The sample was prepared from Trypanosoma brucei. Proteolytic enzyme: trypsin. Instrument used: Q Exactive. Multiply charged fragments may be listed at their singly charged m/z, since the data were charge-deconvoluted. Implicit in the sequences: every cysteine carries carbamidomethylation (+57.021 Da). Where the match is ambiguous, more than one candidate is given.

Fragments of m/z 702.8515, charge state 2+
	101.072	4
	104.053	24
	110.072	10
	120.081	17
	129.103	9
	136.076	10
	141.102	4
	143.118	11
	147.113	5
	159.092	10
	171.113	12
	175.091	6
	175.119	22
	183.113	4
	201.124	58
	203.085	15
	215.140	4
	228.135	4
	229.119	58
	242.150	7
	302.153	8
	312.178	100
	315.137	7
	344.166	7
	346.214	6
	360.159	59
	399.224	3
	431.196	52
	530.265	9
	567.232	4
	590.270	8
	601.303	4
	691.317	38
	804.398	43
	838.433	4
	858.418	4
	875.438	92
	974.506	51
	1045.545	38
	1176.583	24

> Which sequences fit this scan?
DIMAVALTYDHR
Chance of being right: 99%

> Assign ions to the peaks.
104.053 immonium M
110.072 immonium H
136.076 immonium Y
143.118 internal AV-CO
171.113 internal AV
175.091 internal MA-CO
175.119 y1
201.124 a2
203.085 internal MA
215.140 internal LT
229.119 b2
242.150 internal AVA
302.153 internal MAV
312.178 y2
360.159 b3
431.196 b4
530.265 b5
590.270 y4
601.303 b6
691.317 y5
804.398 y6
858.418 y7-NH3
875.438 y7
974.506 y8
1045.545 y9
1176.583 y10

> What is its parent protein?
Dihydrolipoamide acetyltransferase component of pyruvate dehydrogenase complex (Tb11.01.3550, Q383B2), residues 343 to 354.

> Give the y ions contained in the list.
y1, y2, y4, y5, y6, y7, y8, y9 and y10.